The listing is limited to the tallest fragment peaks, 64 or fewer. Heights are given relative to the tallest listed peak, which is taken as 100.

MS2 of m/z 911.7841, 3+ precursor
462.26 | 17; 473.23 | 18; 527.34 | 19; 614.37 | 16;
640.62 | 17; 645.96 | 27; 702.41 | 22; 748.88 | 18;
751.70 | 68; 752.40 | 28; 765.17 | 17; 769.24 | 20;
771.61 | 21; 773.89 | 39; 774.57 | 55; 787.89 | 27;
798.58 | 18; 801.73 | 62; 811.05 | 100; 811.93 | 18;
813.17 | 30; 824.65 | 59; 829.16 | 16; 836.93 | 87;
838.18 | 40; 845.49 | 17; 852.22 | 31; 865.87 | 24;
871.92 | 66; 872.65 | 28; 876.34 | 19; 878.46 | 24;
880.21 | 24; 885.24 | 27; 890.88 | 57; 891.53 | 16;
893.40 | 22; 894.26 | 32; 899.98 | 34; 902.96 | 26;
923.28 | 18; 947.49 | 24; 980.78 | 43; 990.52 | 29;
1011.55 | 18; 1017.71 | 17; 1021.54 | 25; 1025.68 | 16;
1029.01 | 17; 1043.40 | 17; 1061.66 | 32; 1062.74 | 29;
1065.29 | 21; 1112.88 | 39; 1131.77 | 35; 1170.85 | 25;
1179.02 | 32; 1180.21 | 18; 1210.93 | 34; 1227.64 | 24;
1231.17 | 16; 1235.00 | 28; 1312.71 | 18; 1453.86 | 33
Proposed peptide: NM[Oxidation]ITGAAQMDGAILVVAATDGPM[Oxidation]PQTK
Estimated confidence: toss-up
Next best: NMITGAAQM[Oxidation]DGAILVVAATDGPM[Oxidation]PQTK (toss-up)
The doubt is over which residue is modified.
Assignments, taking the likeliest candidate: 473.23 y4 | 645.96 b13^2 | 702.41 b14^2 | 774.57 y7 | 801.73 b16^2 | 836.93 b17^2 | 872.65 b18^2 | 923.28 b19^2 | 980.78 b20^2 | 990.52 y9 | 1061.66 y10 | 1170.85 b24-H2O^2

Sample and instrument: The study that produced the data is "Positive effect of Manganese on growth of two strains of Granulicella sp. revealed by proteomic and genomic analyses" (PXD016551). The material is from Granulicella sp. Sample conditions: strain: 5B5; genome: CP046444; material: cells (cytosolic protein extract); time: day 4 of growth; medium: PSYL5 medium. The proteins were cleaved with trypsin. Acquisition details: instrument LTQ Orbitrap Velos, fragmentation CID. Fragment m/z values are accurate only to about 0.5.